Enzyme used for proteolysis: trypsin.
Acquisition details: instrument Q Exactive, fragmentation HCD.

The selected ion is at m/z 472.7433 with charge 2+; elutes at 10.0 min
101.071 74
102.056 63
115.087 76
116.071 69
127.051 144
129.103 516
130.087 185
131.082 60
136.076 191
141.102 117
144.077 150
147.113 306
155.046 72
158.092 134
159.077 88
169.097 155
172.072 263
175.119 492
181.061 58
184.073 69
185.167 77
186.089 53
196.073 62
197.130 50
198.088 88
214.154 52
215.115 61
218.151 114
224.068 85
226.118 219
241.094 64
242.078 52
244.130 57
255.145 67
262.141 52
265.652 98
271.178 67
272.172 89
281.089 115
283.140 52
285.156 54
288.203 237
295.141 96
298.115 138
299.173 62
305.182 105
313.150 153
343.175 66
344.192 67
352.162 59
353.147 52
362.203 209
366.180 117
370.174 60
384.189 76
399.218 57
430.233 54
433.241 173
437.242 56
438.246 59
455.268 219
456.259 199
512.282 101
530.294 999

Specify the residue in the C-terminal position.
Lysine (K)

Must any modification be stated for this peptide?
None.

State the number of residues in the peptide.
The peptide has 11 residues.

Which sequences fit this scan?
NGSGVPAGSAK
P(correct): 0.99
Other candidates: n/a

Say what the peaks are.
129.103: y1-H2O; 130.087: y1-NH3; 144.077: a2; 147.113: y1; 155.046: b2-NH3; 172.072: b2; 218.151: y2; 226.118: int(PAG); 241.094: b3-H2O; 242.078: b3-NH3; 244.130: int(SGV); 265.652: y6++; 298.115: b4-H2O; 305.182: y3; 313.150: int(PAGS); 344.192: y4-H2O; 362.203: y4; 384.189: int(PAGSA); 433.241: y5; 512.282: y6-H2O; 530.294: y6

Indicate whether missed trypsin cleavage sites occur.
No missed cleavages.

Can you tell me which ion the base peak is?
m/z 530.294 represents y6, namely the last 6 residues (PAGSAK), charge 1+.

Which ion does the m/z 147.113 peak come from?
The identity of the m/z 147.113 peak is y1: the last residue (K), charge 1+.

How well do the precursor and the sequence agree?
Against the calculated m/z of 472.7434, the error is -0.3 ppm.